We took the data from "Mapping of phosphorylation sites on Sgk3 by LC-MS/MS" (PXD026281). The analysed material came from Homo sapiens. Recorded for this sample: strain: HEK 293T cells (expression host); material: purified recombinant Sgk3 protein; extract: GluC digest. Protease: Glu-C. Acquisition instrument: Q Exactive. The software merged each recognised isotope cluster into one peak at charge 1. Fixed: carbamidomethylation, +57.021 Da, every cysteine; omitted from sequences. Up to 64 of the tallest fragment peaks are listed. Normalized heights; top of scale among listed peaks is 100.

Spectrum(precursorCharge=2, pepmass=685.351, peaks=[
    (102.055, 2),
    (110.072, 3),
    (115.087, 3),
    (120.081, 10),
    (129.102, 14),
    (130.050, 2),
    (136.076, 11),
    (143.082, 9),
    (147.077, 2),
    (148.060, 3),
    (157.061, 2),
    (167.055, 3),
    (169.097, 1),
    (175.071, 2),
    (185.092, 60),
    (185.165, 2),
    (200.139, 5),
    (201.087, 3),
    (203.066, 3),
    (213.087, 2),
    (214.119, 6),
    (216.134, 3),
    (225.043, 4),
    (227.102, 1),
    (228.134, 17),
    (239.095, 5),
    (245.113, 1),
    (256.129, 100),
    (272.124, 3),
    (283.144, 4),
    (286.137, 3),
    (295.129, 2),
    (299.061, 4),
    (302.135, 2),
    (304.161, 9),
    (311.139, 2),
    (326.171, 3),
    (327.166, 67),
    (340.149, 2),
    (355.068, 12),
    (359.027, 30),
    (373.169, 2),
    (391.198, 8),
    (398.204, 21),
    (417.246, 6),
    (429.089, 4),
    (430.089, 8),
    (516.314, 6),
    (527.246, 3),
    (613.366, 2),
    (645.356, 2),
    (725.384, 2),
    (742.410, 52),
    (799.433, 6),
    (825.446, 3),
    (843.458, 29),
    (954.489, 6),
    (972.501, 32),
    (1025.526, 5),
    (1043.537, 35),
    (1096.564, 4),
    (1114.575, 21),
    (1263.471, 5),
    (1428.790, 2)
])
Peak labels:
148.06: y(1)
304.16: y(2)
417.25: y(3)
516.31: y(4)
645.36: y(5)
742.41: y(6)
843.46: y(7)
972.50: y(8)
1043.54: y(9)
1114.58: y(10)
185.09: b(2)
256.13: b(3)
327.17: b(4)
398.20: b(5)
527.25: b(6)
130.05: y(1)-18
725.38: y(6)-17
825.45: y(7)-18
954.49: y(8)-18
1025.53: y(9)-18
1096.56: y(10)-18
228.13: a(3)
115.09: internal AA-28
143.08: internal AA
201.09: internal AE
214.12: internal AAA
227.10: internal PE
272.12: internal AAE
302.14: internal AET
326.17: internal PEV
373.17: internal AAET
102.06: immonium E
Top candidate: [Acetyl]-AAAAAETPEVLRE
Match confidence: almost certain, 99%
Runners-up: n/a
Modified residues: acetylation on the N-terminus; Elemental formula: C58H96N16O22; Intensity explained: 76%; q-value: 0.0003; Source protein: Alpha-ketoglutarate-dependent dioxygenase alkB homolog 4 (ALKBH4, Q9NXW9); Location: 2-14; Neutral mass: 1368.687 Da